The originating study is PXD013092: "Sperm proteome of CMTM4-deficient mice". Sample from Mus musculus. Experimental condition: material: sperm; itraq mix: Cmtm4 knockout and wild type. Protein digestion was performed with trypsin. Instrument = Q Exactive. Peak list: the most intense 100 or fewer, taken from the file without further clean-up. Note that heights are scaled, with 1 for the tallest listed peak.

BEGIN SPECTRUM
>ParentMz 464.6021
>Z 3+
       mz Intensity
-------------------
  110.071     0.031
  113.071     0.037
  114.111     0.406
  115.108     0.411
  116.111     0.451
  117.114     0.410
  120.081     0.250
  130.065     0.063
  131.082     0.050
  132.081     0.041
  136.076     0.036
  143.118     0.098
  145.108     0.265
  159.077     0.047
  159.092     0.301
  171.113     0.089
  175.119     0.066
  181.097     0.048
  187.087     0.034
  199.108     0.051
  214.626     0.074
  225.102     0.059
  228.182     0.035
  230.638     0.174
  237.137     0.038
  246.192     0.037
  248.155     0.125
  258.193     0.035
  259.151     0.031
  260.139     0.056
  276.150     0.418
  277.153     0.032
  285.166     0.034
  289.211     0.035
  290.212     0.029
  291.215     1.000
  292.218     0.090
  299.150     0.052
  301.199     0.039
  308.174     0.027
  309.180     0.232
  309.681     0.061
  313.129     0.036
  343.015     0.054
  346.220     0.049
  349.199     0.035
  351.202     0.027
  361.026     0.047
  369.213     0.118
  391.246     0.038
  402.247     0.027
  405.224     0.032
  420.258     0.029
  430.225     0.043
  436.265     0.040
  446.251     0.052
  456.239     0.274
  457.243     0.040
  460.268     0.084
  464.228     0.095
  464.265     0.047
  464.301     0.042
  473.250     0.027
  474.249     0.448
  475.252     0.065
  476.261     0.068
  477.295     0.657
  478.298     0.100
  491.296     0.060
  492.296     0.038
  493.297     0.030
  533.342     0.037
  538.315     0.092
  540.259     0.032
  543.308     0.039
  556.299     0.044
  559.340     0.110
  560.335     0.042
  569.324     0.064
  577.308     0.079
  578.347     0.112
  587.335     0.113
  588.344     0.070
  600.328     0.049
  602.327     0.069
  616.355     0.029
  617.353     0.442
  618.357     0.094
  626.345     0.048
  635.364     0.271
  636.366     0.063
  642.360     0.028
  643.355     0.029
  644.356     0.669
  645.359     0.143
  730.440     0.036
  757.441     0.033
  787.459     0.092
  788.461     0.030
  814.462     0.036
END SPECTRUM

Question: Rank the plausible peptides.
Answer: (itraq4)-MPTLGLGTWK(itraq4)
Chance of being right: 0.99

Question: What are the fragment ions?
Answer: 291.22 is y1, 477.30 is y2, 578.35 is y3, 635.36 is y4, 276.15 is b1, 474.25 is b3, 587.34 is b4, 644.36 is b5, 757.44 is b6, 814.46 is b7, 460.27 is y2-NH3, 230.64 is y2-NH3++, 560.34 is y3-H2O, 617.35 is y4-H2O, 309.18 is y4-H2O++, 730.44 is y5-H2O, 787.46 is y6-H2O, 456.24 is b3-H2O, 569.32 is b4-H2O, 626.35 is b5-H2O, 248.16 is a1, 446.25 is a3, 559.34 is a4, 131.08 is int(GT-CO), 143.12 is int(LG-CO), 159.08 is int(GT), 171.11 is int(LG), 181.10 is int(PT-H2O), 199.11 is int(PT), 369.21 is int(PTLG), 159.09 is imm(W), 145.11 is whole tag, 114.11 is tag reporter, 115.11 is tag reporter, 116.11 is tag reporter, 117.11 is tag reporter, 277.15 is b1 iso1, 292.22 is y1 iso1, 309.68 is y4-H2O++ iso1, 457.24 is b3-H2O iso1, 475.25 is b3 iso1, 478.30 is y2 iso1, 588.34 is b4 iso1, 618.36 is y4-H2O iso1, 636.37 is y4 iso1, 645.36 is b5 iso1, 788.46 is y6-H2O iso1

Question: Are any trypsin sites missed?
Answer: There are none.